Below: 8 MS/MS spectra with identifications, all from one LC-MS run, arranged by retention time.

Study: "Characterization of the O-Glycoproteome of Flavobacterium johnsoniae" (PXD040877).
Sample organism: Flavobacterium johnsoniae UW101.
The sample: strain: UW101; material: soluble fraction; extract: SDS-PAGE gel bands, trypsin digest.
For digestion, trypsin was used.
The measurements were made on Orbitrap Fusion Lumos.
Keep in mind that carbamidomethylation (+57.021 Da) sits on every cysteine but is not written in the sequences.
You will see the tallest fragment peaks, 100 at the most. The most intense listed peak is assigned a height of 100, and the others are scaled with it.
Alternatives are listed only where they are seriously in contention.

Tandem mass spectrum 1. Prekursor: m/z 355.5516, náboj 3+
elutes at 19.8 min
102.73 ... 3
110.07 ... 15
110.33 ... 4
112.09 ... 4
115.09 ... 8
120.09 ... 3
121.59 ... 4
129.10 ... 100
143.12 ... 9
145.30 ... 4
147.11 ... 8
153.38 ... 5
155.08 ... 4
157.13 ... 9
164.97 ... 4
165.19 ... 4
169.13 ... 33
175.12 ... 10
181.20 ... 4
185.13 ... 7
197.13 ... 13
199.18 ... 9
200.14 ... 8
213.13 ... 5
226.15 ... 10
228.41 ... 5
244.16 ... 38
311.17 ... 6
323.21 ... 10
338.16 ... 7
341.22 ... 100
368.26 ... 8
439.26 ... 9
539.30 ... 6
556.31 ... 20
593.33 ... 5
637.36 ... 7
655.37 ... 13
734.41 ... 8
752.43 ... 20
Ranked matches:
  LAKPVGGTPPK [99%]
Calculated monoisotopic mass: 1063.6390 Da
Error: -5.6 ppm
Backbone bonds with an ion: 7 of 10
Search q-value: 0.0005
Observed mass: 1063.633 Da
Peaks accounted for: {"y1": 147.11, "y2": 244.16, "y3": 341.22, "y6": 556.31, "y7": 655.37, "y8": 752.43, "b2": 185.13, "y1-H2O": 129.10, "y2-H2O": 226.15, "y3-H2O": 323.21, "y7-H2O": 637.36, "y8-H2O": 734.41, "b4-NH3++": 197.13, "a2": 157.13, "internal-AK": 200.14, "internal-PVGG": 311.17}

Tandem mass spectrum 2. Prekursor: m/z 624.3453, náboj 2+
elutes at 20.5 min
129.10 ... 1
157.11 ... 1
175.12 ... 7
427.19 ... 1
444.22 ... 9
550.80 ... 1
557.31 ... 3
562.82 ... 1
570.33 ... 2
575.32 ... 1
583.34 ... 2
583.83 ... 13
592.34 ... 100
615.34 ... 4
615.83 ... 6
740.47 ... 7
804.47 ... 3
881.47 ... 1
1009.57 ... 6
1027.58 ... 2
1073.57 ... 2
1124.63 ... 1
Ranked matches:
  RATDLM[Oxidation]LAGKR [90%]
Calculated monoisotopic mass: 1246.6816 Da
Error: -4.4 ppm
Backbone bonds with an ion: 3 of 10
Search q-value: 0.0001
Observed mass: 1246.676 Da
Peaks accounted for: {"y1": 175.12, "y7": 804.47, "b4": 444.22, "b5": 557.31, "b10": 1073.57, "y1-H2O": 157.11, "y7-CH4SO": 740.47, "y10-CH4SO": 1027.58, "b4-NH3": 427.19, "b9-CH4SO": 881.47, "b10-CH4SO": 1009.57, "p-CH4SO++": 592.34, "p-H2O++": 615.34, "p-NH3++": 615.83}

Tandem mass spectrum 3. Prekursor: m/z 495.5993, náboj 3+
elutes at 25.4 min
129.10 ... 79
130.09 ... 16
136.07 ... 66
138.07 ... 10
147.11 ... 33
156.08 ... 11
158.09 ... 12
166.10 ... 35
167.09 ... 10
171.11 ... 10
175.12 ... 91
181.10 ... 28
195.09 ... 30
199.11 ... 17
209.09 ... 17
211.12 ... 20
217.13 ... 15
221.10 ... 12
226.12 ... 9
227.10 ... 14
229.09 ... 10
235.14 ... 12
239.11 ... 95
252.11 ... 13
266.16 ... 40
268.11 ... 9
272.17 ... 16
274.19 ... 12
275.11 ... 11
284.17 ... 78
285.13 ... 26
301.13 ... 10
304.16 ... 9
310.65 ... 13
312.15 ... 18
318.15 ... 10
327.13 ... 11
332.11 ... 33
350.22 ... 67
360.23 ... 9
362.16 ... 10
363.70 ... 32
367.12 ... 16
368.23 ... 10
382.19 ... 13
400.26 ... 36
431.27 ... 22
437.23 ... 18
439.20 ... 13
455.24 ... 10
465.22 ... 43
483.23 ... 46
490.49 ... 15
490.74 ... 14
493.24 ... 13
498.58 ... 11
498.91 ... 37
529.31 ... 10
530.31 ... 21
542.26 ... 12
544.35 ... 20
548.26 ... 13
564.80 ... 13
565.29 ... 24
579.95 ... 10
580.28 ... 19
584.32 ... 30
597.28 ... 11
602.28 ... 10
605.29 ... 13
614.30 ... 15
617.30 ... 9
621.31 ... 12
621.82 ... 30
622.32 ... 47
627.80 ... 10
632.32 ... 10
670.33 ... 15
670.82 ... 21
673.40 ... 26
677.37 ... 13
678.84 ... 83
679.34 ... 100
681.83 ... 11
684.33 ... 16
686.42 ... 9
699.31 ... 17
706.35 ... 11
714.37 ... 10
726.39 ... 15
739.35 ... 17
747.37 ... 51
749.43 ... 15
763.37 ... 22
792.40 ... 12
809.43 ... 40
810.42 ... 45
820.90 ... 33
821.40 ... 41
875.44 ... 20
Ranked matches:
  M[Oxidation]KYPYIEIAGRK [90%]
Calculated monoisotopic mass: 1483.7857 Da
Error: -6.5 ppm
Backbone bonds with an ion: 7 of 11
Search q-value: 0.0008
Observed mass: 1483.776 Da
Peaks accounted for: {"y1": 147.11, "y3": 360.23, "y4": 431.27, "y5": 544.35, "y6": 673.40, "b3": 439.20, "b5": 699.31, "y1-H2O": 129.10, "y1-NH3": 130.09, "imm. Y": 136.07}

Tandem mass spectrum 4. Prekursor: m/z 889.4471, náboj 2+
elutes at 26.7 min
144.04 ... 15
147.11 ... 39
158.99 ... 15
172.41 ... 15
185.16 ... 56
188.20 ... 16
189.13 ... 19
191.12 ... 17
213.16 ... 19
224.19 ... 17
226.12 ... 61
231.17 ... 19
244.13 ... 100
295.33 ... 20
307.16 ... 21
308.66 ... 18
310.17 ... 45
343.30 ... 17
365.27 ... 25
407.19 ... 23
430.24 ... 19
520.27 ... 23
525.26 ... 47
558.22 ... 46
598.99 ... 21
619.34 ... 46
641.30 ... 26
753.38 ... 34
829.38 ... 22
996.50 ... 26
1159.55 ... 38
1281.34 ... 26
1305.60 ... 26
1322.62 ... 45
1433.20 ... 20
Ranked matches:
  VLDKYYDKIDTNYK [99%]
Calculated monoisotopic mass: 1776.8934 Da
Error: -7.7 ppm
Backbone bonds with an ion: 8 of 13
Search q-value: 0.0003
Observed mass: 1776.880 Da
Peaks accounted for: {"y1": 147.11, "y2": 310.17, "y4": 525.26, "y6": 753.38, "y8": 996.50, "y9": 1159.55, "y10": 1322.62, "b2": 213.16, "b5": 619.34, "y3-NH3": 407.19, "y10-NH3": 1305.60, "a2": 185.16, "internal-DK": 244.13, "internal-LDKY": 520.27}

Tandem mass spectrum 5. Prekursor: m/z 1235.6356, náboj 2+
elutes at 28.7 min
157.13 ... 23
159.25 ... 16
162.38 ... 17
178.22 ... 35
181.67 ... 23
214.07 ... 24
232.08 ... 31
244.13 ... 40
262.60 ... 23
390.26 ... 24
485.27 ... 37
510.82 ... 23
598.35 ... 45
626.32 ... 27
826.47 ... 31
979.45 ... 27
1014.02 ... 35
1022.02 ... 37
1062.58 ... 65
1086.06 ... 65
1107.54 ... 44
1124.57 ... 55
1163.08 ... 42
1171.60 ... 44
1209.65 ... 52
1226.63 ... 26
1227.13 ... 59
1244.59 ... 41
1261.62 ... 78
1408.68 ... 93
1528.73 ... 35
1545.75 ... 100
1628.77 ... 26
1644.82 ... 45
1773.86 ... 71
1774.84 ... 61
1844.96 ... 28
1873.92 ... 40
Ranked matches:
  AIDKGLVEVHFHNLRDYTTNK [99%]
Calculated monoisotopic mass: 2469.2765 Da
Error: -8.0 ppm
Backbone bonds with an ion: 11 of 20
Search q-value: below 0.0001
Observed mass: 2469.257 Da
Peaks accounted for: {"y5": 626.32, "y9": 1124.57, "y10": 1261.62, "y11": 1408.68, "y12": 1545.75, "y13": 1644.82, "y14": 1773.86, "y17++": 1022.02, "y18++": 1086.06, "b5": 485.27, "b6": 598.35, "b8": 826.47, "b10": 1062.58, "b11": 1209.65, "b16": 1844.96, "y2-NH3": 244.13, "y9-NH3": 1107.54, "y10-NH3": 1244.59, "y12-NH3": 1528.73, "a2": 157.13, "p-H2O++": 1226.63, "p-NH3++": 1227.13}

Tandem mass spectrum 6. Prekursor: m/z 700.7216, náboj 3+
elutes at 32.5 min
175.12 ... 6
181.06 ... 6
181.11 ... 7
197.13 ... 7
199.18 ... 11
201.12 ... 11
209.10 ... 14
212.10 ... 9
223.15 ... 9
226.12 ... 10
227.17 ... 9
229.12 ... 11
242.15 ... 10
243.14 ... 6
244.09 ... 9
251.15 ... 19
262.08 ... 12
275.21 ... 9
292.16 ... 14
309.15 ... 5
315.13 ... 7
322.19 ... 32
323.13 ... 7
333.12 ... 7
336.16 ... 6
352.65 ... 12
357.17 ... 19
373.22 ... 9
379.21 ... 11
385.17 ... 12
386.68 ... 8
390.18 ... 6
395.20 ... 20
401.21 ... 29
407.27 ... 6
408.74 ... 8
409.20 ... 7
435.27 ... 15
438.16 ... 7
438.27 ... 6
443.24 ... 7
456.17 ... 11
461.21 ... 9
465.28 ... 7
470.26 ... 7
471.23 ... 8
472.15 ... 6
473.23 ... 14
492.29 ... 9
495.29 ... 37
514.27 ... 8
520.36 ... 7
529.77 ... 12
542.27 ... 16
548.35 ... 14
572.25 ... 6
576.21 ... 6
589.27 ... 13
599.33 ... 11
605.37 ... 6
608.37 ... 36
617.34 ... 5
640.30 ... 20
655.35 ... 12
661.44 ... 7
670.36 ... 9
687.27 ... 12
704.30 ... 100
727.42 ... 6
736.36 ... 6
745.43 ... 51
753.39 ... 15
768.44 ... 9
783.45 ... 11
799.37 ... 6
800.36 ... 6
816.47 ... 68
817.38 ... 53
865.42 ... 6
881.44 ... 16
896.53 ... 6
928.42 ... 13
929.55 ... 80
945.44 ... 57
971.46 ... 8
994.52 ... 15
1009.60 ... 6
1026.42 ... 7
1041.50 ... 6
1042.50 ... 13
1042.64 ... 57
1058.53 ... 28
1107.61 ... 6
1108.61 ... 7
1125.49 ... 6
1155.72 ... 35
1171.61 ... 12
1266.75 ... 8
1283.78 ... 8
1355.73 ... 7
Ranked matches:
  KNM[Oxidation]AQDIQLLIAHLGYKK [99%]
Calculated monoisotopic mass: 2099.1561 Da
Error: -6.3 ppm
Backbone bonds with an ion: 15 of 17
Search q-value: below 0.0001
Observed mass: 2099.143 Da
Peaks accounted for: {"y2": 275.21, "y3": 438.27, "y4": 495.29, "y5": 608.37, "y6": 745.43, "y6++": 373.22, "y7": 816.47, "y7++": 408.74, "y8": 929.55, "y8++": 465.28, "y9": 1042.64, "y10": 1155.72, "y11": 1283.78, "b2": 243.14, "b3": 390.18, "b4": 461.21, "b5": 589.27, "b6": 704.30, "b6++": 352.65, "b7": 817.38, "b7++": 409.20, "b8": 945.44, "b8++": 473.23, "b9": 1058.53, "b9++": 529.77, "b10": 1171.61, "b12": 1355.73, "y11-NH3": 1266.75, "b2-NH3": 226.12, "b5-NH3": 572.25, "b6-CH4SO": 640.30, "b6-NH3": 687.27, "b7-CH4SO": 753.39, "b7-H2O": 799.37, "b7-NH3": 800.36, "b8-CH4SO": 881.44, "b8-NH3": 928.42, "b9-CH4SO": 994.52, "b9-NH3": 1041.50, "b10-CH4SO": 1107.61, "internal-AH-CO": 181.11, "internal-LL-CO": 199.18, "internal-DI-CO": 201.12, "internal-AH": 209.10, "internal-HL-CO": 223.15, "internal-LL": 227.17, "internal-DI": 229.12, "internal-IQ": 242.15, "internal-QD": 244.09, "internal-HL": 251.15, "internal-NM[Oxidation]": 262.08, "internal-YK": 292.16, "internal-AQD": 315.13, "internal-IAH": 322.19, "internal-NM[Oxidation]A": 333.12, "internal-QDI": 357.17, "internal-AHLG": 379.21, "internal-LIAH": 435.27, "internal-DIQL": 470.26, "internal-HLGY": 471.23, "b10-CH4SO isotope": 1108.61}

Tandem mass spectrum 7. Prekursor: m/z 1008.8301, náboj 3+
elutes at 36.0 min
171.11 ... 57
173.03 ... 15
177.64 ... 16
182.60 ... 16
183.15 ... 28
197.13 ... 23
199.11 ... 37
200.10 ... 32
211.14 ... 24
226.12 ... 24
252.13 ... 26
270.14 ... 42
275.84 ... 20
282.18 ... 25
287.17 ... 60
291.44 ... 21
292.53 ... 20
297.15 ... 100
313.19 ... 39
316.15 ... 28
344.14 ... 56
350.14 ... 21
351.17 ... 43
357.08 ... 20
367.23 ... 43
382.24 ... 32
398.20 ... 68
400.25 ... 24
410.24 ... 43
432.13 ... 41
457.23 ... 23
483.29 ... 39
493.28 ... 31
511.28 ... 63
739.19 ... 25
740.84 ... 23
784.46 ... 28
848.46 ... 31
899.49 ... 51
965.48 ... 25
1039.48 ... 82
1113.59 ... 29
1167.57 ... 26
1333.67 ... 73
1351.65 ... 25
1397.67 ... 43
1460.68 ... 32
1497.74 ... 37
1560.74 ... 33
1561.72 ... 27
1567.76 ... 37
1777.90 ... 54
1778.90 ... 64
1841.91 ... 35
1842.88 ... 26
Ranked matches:
  TPAQLISDNDKPLAYGYVDDRDILM[Oxidation]GK [90%]
Calculated monoisotopic mass: 3023.4910 Da
Error: -7.4 ppm
Backbone bonds with an ion: 9 of 26
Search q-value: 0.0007
Observed mass: 3023.468 Da
Peaks accounted for: {"y3": 351.17, "y7": 848.46, "y12": 1397.67, "y13": 1560.74, "y16": 1841.91, "b2": 199.11, "b3": 270.14, "b4": 398.20, "b5": 511.28, "y3-CH4SO": 287.17, "y4-CH4SO": 400.25, "y7-CH4SO": 784.46, "y8-CH4SO": 899.49, "y10-CH4SO": 1113.59, "y12-CH4SO": 1333.67, "y14-CH4SO": 1567.76, "y16-CH4SO": 1777.90, "b3-H2O": 252.13, "b5-H2O": 493.28, "b18-NH3++": 965.48, "a2": 171.11, "a5": 483.29, "internal-PLA": 282.18, "internal-PAQ": 297.15, "internal-AQL": 313.19, "internal-ISD": 316.15, "internal-PAQL": 410.24, "internal-SDND": 432.13, "y16-CH4SO isotope": 1778.90}

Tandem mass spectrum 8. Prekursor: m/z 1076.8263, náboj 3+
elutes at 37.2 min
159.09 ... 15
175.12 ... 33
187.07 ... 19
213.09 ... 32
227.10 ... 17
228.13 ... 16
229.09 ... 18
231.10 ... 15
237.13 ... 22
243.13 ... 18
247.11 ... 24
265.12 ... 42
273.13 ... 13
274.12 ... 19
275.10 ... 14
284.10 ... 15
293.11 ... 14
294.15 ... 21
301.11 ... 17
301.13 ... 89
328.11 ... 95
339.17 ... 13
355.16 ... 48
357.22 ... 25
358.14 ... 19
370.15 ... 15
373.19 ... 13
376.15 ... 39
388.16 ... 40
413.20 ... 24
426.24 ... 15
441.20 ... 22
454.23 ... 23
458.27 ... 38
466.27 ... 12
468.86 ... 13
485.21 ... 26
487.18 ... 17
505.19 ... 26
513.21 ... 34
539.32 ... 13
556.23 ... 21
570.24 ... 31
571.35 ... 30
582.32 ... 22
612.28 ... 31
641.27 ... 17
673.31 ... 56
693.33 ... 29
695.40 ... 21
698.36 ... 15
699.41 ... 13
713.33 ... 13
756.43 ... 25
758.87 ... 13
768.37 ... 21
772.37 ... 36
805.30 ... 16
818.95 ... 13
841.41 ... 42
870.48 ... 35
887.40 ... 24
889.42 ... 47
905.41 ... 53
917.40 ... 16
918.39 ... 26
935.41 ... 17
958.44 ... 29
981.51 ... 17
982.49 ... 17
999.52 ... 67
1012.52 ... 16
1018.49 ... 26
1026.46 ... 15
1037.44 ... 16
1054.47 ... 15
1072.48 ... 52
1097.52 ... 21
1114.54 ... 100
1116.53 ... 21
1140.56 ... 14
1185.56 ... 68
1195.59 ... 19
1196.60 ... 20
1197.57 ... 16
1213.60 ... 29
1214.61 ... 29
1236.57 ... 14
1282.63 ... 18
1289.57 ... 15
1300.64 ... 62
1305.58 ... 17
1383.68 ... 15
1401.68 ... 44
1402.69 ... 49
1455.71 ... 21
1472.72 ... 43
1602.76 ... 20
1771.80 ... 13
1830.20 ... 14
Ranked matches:
  EYTEANNIKPEQVLYMGDDIPDYHVM[Oxidation]K [90%]
Calculated monoisotopic mass: 3227.4791 Da
Error: -6.8 ppm
Backbone bonds with an ion: 8 of 26
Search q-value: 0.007
Observed mass: 3227.457 Da
Peaks accounted for: {"y2": 294.15, "y5": 693.33, "y7": 905.41, "y8": 1018.49, "y11": 1305.58, "b2": 293.11, "b8": 935.41, "b13++": 758.87, "y4-CH4SO": 466.27, "y7-CH4SO": 841.41, "y7-H2O": 887.40, "y17-NH3++": 1026.46, "b2-H2O": 275.10, "b3-H2O": 376.15, "b4-H2O": 505.19, "b7-NH3": 805.30, "b8-H2O": 917.40, "a2": 265.12}